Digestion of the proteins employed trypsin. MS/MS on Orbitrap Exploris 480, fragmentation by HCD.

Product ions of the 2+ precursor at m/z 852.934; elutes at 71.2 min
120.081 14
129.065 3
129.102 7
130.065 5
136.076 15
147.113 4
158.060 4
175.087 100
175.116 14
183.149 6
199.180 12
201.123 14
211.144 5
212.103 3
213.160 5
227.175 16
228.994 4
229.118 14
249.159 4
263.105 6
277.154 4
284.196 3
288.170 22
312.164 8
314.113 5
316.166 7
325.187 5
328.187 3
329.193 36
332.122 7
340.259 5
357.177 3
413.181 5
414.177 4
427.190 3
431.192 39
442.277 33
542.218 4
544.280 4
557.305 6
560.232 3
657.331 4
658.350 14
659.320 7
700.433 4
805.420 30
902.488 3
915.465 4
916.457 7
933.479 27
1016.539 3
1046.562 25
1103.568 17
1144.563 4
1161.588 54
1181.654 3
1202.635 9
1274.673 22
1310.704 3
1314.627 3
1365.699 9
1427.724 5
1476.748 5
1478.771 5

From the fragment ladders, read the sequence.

Taking the precursor at m/z 852.934 with its charge of 2+, we get a neutral mass of 1703.853 Da.

The y series is read from the C-terminus and starts from water plus a proton (19.018):
y1 175.116: +156.098 = R
y3 329.193: +154.077 = a gap that fits G + P (order open)
y4 442.277: +113.084 = L/I
y5 557.305: +115.028 = D
y6 658.350: +101.045 = T
y7 805.420: +147.070 = F
y8 933.479: +128.059 = Q
y9 1046.562: +113.083 = L/I
y10 1161.588: +115.026 = D
y11 1274.673: +113.085 = L/I
y 1476.748: +202.075 = a gap that fits A + M, or D + S (order open)
Last y -> MH+ (whole peptide): 228.11 = a gap that fits D + L/I, or E + V, or M + P (order open)

b series, read from the N-terminus, starting from a proton (1.007):
b2 229.118: +228.111 = a gap that fits D + L/I, or E + V, or M + P (order open)
b 431.192: +202.074 = a gap that fits A + M, or D + S (order open)
b 544.280: +113.088 = L/I

Sequence with mass gaps: [228.111 Da][202.074 Da]LDLQFTDL[154.077 Da]R. I and L are not distinguished.

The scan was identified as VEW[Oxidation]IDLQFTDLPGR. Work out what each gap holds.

- VE: calculated 228.111, observed 228.111
- W[Oxidation]: calculated 202.074, observed 202.074
- PG: calculated 154.074, observed 154.077
Whole peptide: calculated 1703.852 Da, measured 1703.853.

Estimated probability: 90%
Explained peaks: 175.116 (y1 +R); 329.193 (y3 +PG); 442.277 (y4 +L); 557.305 (y5 +D); 658.350 (y6 +T); 805.420 (y7 +F); 933.479 (y8 +Q); 1046.562 (y9 +L); 1161.588 (y10 +D); 1274.673 (y11 +I); 1476.748 (y12 +W[Oxidation]); 229.118 (b2 +VE); 431.192 (b3 +W[Oxidation]); 544.280 (b4 +I); 312.164 (y3-NH3); 915.465 (y8-H2O); 916.457 (y8-NH3); 1144.563 (y10-NH3); 413.181 (b3-H2O); 201.123 (a2); 183.149 (int LP-CO); 211.144 (int LP); 288.170 (int W[Oxidation]I-CO); 314.113 (int EW[Oxidation]-H2O); 316.166 (int W[Oxidation]I); 332.122 (int EW[Oxidation]); 357.177 (int DLQ); 560.232 (int EW[Oxidation]ID); 120.081 (F immonium)